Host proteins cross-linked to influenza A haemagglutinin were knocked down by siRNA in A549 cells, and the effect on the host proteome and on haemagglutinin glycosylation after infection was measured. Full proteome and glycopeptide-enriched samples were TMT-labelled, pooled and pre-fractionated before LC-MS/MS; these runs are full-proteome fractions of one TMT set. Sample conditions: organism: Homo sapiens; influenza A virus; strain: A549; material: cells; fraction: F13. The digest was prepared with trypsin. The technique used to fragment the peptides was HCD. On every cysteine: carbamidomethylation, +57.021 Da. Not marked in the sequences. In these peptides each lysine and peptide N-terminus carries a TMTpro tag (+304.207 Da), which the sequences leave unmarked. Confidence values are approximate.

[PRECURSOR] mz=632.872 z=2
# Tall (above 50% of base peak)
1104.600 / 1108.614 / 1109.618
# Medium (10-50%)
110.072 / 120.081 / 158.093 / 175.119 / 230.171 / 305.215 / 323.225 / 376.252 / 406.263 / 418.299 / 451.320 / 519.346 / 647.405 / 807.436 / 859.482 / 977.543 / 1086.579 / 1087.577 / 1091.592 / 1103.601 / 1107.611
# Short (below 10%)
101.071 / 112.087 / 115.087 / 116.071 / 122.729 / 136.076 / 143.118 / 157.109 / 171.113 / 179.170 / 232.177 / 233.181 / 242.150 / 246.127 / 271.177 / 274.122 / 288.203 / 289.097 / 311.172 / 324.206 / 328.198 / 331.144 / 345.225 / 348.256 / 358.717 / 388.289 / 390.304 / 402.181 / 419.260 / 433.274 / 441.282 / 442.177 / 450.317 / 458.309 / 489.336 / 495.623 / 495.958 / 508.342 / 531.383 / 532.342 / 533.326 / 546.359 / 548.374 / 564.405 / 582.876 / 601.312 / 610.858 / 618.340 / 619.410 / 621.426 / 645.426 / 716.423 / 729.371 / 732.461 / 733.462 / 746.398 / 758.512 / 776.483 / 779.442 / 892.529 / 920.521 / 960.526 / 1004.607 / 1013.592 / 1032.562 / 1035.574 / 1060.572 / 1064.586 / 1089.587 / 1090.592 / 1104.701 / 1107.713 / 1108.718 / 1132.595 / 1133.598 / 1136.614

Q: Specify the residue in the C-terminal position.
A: Arginine, written R.

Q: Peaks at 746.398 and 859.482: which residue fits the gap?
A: The match is leucine or isoleucine (L/I): gap 113.084, residue mass 113.084.

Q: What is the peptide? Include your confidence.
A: TLQCLGLR
Estimated confidence: 0.99

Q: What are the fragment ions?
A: 175.119 [y1], 288.203 [y2], 345.225 [y3], 458.309 [y4], 618.340 [y5], 746.398 [y6], 859.482 [y7], 406.263 [b1], 519.346 [b2], 647.405 [b3], 807.436 [b4], 920.521 [b5], 977.543 [b6], 157.109 [y1-H2O], 158.093 [y1-NH3], 271.177 [y2-NH3], 328.198 [y3-NH3], 441.282 [y4-NH3], 601.312 [y5-NH3], 729.371 [y6-NH3], 619.410 [a3], 779.442 [a4], 892.529 [a5], 331.144 [int(CLG)], 402.181 [int(LQC)], 101.071 [imm Q], 112.087 [imm R-NH3], 305.215 [cleaved tag]

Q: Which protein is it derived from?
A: Mitochondrial mRNA pseudouridine synthase RPUSD3 (RPUSD3, Q6P087, Homo sapiens), residues 342 to 349.